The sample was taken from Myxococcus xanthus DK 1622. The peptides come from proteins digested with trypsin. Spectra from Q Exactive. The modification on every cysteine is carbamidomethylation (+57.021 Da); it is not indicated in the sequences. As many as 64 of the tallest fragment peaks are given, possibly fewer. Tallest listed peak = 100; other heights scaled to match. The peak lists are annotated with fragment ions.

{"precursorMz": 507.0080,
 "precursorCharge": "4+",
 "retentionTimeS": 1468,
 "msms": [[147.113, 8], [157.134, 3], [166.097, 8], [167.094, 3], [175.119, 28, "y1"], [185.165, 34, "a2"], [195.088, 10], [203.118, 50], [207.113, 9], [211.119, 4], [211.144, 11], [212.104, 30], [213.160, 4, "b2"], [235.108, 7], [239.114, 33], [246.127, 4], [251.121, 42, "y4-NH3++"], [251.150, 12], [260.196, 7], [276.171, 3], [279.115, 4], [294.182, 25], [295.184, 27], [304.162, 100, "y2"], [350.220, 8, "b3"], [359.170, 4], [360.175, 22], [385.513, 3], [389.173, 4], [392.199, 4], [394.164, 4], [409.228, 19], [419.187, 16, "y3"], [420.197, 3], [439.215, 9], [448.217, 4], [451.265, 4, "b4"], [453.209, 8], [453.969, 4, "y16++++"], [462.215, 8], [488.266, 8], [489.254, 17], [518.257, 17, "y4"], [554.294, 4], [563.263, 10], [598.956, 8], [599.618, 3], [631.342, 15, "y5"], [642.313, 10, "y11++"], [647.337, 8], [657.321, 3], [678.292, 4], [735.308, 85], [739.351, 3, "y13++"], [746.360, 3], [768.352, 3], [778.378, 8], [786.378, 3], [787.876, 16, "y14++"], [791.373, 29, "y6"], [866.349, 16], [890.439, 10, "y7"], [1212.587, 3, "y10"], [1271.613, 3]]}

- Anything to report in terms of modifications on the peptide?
  No modification to report.

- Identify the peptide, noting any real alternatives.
  1) VLHTPGHAQGHVCLVDER | 0.99